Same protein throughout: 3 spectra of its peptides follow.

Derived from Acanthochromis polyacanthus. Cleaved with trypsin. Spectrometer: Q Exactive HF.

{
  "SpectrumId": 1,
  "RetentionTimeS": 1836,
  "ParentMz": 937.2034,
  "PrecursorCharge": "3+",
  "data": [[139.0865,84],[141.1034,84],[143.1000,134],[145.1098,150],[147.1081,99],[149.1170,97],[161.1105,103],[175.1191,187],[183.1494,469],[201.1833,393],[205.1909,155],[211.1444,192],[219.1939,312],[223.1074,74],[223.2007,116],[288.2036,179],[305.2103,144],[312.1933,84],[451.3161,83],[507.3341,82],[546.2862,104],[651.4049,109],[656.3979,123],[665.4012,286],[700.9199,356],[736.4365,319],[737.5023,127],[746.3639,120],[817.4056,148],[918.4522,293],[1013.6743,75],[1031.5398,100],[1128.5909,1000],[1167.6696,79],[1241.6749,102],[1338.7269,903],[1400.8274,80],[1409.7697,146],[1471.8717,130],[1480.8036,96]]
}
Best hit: (itraq8)-K(itraq8)YLTSQAAPLPLTAAEEELR [0.99]
Interpreted peaks: 175.12 [y1]; 183.15 [internal PL-CO]; 211.14 [internal PL]; 288.20 [y2]; 305.21 [whole tag]; 312.19 [internal PLT]; 507.33 [b3 2+]; 546.29 [y4]; 656.40 [b6-H2O 2+]; 665.40 [b6 2+]; 700.92 [b7 2+]; 736.44 [b8 2+]; 746.36 [y6]; 817.41 [y7]; 918.45 [y8]; 1013.67 [b3]; 1031.54 [y9]; 1128.59 [y10]; 1241.67 [y11]; 1338.73 [y12]; 1400.83 [b7]; 1409.77 [y13]; 1471.87 [b8]; 1480.80 [y14]

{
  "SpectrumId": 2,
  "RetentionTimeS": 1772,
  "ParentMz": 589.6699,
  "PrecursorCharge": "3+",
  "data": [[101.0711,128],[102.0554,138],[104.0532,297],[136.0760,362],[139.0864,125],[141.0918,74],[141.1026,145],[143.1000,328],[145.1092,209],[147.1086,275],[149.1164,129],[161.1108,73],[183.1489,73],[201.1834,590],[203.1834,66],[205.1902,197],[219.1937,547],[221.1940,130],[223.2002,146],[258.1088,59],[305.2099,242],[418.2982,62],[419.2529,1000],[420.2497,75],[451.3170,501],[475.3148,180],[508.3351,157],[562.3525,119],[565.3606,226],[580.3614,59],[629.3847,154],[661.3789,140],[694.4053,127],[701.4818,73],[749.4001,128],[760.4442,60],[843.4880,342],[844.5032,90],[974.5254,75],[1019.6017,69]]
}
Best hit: (itraq8)-NPLVDMVENK(itraq8) [0.99]
Interpreted peaks: 102.06 [imm(E)]; 104.05 [imm(M)]; 305.21 [whole tag]; 419.25 [b1]; 451.32 [y1]; 565.36 [y2]; 629.38 [b3]; 694.41 [y3]; 843.49 [b5]; 974.53 [b6]

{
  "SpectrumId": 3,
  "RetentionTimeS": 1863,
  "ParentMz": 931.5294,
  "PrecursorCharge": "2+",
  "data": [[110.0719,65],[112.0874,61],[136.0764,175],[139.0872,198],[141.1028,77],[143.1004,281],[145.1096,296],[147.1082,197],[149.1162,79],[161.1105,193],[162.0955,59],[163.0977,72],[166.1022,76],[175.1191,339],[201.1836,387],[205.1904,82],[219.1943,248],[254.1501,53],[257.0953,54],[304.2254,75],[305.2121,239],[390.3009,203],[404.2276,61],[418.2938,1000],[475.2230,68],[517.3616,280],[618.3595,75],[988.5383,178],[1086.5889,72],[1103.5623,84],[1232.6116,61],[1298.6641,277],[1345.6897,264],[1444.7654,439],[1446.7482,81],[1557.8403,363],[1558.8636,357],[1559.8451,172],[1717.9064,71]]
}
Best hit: (itraq8)-IVIEDEQLTLGATR [0.99]
Interpreted peaks: 112.09 [imm(R-NH3)]; 175.12 [y1]; 305.21 [whole tag]; 390.30 [a1]; 404.23 [y4]; 418.29 [b1]; 517.36 [b2]; 618.36 [y6]; 988.54 [y9]; 1103.56 [y10]; 1232.61 [y11]; 1345.69 [y12]; 1444.77 [y13]

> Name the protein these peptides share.
Twinfilin-1 (A0A3Q1F0B6).

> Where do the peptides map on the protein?
IVIEDEQLTLGATR (31-44), KYLTSQAAPLPLTAAEEELR (137-156), NPLVDMVENK (278-287).

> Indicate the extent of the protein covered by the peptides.
The sequence coverage is 44 of 350 residues, equal to 13%.